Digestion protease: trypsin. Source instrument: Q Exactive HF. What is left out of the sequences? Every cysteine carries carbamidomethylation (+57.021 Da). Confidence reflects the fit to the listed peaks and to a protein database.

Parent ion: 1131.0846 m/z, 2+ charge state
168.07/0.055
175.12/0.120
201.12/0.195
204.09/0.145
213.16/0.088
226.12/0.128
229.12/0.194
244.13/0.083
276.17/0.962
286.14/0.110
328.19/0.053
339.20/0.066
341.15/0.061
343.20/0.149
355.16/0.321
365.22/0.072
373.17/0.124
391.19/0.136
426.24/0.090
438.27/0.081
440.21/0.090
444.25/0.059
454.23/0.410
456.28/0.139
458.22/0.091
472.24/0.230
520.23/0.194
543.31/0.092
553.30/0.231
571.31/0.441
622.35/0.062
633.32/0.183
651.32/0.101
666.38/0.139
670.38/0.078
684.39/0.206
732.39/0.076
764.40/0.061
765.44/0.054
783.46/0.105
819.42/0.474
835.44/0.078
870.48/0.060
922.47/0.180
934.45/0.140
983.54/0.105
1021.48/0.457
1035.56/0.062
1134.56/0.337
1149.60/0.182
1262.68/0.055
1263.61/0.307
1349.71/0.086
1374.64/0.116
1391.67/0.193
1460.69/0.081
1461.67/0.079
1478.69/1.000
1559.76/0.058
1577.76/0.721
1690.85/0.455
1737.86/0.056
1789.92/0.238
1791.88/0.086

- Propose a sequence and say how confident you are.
  DIGSVVIVSQEISDSVIEDTR (confidence 99%)

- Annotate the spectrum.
  175.12 y1 | 201.12 a2 | 213.16 int. VI | 226.12 int. GSV-H2O | 229.12 b2 | 244.13 int. GSV | 276.17 y2 | 286.14 b3 | 343.20 int. GSVV | 355.16 b4-H2O | 373.17 b4 | 391.19 y3 | 454.23 b5-H2O | 458.22 int. SQEI | 472.24 b5 | 520.23 y4 | 543.31 a6 | 553.30 b6-H2O | 571.31 b6 | 633.32 y5 | 666.38 b7-H2O | 684.39 b7 | 732.39 y6 | 765.44 b8-H2O | 783.46 b8 | 819.42 y7 | 934.45 y8 | 1021.48 y9 | 1134.56 y10 | 1263.61 y11 | 1374.64 y12-NH3 | 1391.67 y12 | 1460.69 y13-H2O | 1461.67 y13-NH3 | 1478.69 y13 | 1559.76 y14-H2O | 1577.76 y14 | 1690.85 y15 | 1789.92 y16

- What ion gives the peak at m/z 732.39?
  mz=732.39; ion=y6; description=the last 6 residues (VIEDTR), charge 1+

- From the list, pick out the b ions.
  b2, b3, b4, b5, b6, b7 and b8.